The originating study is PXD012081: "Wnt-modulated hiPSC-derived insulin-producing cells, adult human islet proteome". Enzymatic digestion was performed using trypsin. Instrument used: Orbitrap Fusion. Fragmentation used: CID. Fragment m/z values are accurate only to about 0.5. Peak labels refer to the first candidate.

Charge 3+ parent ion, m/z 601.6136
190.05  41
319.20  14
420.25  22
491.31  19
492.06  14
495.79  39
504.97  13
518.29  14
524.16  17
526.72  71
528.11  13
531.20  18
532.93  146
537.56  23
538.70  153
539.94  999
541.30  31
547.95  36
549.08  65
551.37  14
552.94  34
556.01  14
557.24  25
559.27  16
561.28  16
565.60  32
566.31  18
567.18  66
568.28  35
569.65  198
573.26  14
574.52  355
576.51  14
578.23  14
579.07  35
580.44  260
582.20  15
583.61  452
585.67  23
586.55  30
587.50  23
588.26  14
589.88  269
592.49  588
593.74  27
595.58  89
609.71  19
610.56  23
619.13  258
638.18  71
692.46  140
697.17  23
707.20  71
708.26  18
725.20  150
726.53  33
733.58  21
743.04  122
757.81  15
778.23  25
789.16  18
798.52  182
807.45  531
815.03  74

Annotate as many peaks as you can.
539.94  y7^2
583.61  y8^2
692.46  y10^2
743.04  y11^2
807.45  y12^2
538.70  y12^3
190.05  b1
420.25  b3
638.18  b5
725.20  b6
815.03  b12^2
574.52  y8-18^2
798.52  y12-18^2
707.20  b6-18
619.13  y9^2 or b9^2
595.58  parent-18^3
708.26  b6-18 M+1

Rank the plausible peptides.
(+42.01)-M(+15.99)ETM(+15.99)ASPGK(+229.16)DNYR
Estimated confidence: 0.99

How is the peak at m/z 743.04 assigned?
m/z 743.04 is y11^2: the last 11 residues (TMASPGKDNYR), charge 2+.

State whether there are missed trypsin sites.
Missed cleavages: 1; C-terminal to K9.